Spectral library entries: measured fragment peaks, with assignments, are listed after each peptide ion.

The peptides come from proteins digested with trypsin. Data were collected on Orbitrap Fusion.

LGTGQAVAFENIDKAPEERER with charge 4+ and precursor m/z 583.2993
159.076 7.10 [GT internal]
171.112 14.22 [b(2)]
175.119 4.91 [y(1)]
186.087 6.88 [GQ internal]
257.124 8.27 [GQA internal]
272.160 4.98 [b(3)]
287.135 5.06 [y(2)-NH3]
295.156 18.98 [y(4)^2]
311.172 5.17 [b(4)-H2O]
326.146 3.51
358.172 3.75 [TGQA internal]
408.204 4.41 [y(6)^2]
439.230 6.68 [b(5)-H2O]
443.723 7.73 [y(7)^2]
452.901 7.48 [y(11)^3]
457.241 3.58 [b(5)]
495.915 5.30 [y(12)^3]
496.250 7.64 [y(12)^3+i]
507.770 26.49 [y(8)^2]
510.267 7.58 [b(6)-H2O]
528.277 4.68 [b(6)]
532.014 3.93
532.264 3.60
536.271 12.51
536.521 13.88
544.938 15.84 [y(13)^3]
550.526 10.05
550.777 10.42
565.285 31.01 [y(9)^2]
567.791 5.54
568.041 3.83
568.617 32.35 [y(14)^3]
574.543 5.55
578.797 30.35 [p-H2O^4]
579.047 32.08 [p-NH3^4]
601.640 26.81 [y(15)^3]
609.336 6.40 [b(7)-H2O]
621.826 11.93 [y(10)^2]
625.319 28.64 [y(16)^3]
662.001 13.32
662.334 21.94
670.334 6.99 [y(11)-NH3^2]
678.847 30.69 [y(11)^2]
680.365 8.34
681.351 6.38 [b(8)-NH3]
681.670 3.91
687.012 13.70 [y(18)^3]
713.351 3.59
720.694 6.87 [y(19)^3]
728.026 5.01
733.698 11.87
739.702 14.75 [y(20)^3]
743.368 32.20 [y(12)^2]
769.382 4.21
808.389 6.74 [y(13)-NH3^2]
815.402 3.54 [y(6)]
816.903 49.02 [y(13)^2]
827.438 3.73 [b(9)-H2O]
843.911 11.19 [y(14)-NH3^2]
852.421 100.00 [y(14)^2]
901.955 41.36 [y(15)^2]
937.474 41.94 [y(16)^2]
1014.530 4.97 [y(8)]
1030.011 5.17 [y(18)^2]
Confidence: 99%

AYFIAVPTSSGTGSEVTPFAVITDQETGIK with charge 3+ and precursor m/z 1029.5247
173.451 23.50
207.112 6.87 [a(2)]
217.133 16.76 [PF-CO internal]
235.107 15.82 [b(2)]
245.127 9.89 [PF internal]
316.165 26.81 [PFA internal]
317.218 12.99 [y(3)]
332.196 9.88 [FIA internal]
337.153 8.28
382.175 40.09 [b(3)]
387.238 10.48
415.231 17.64 [PFAV internal]
418.266 15.12 [y(4)]
425.222 7.84
453.212 25.51
467.263 10.01 [a(4)]
495.259 24.06 [b(4)]
502.301 12.76
518.296 6.96
521.275 10.08
524.286 7.59
528.319 6.68 [PFAVI internal]
538.302 22.83 [a(5)]
547.312 6.85 [y(5)]
549.307 8.94
552.281 26.07
566.297 85.45 [b(5)]
570.243 6.93
594.326 14.18
620.342 16.63
637.371 16.71 [a(6)]
665.365 65.97 [b(6)]
675.362 13.15 [y(6)]
709.877 29.32 [y(13)^2]
760.402 8.80 [y(14)^2]
786.328 15.19
790.392 31.98 [y(7)]
804.337 25.07
875.410 8.20
885.390 17.10
891.440 68.21 [y(8)]
903.407 26.73
960.449 9.36
968.438 11.80
986.443 34.23
1002.478 6.88
1004.500 95.17
1006.498 13.01
1103.585 46.70 [y(10)]
1174.625 30.88 [y(11)]
1202.583 9.75 [y(24)-H2O^2]
1211.598 29.17 [y(24)^2]
1212.102 87.01
1261.623 10.46
1319.613 8.84
1320.614 10.91
1321.664 11.69
1322.698 8.66
1418.737 100.00 [y(13)]
1519.794 27.83 [y(14)]
1520.799 29.66 [y(14)+i]
1618.882 8.29
1619.859 9.00
1669.815 6.88
Confidence: 99%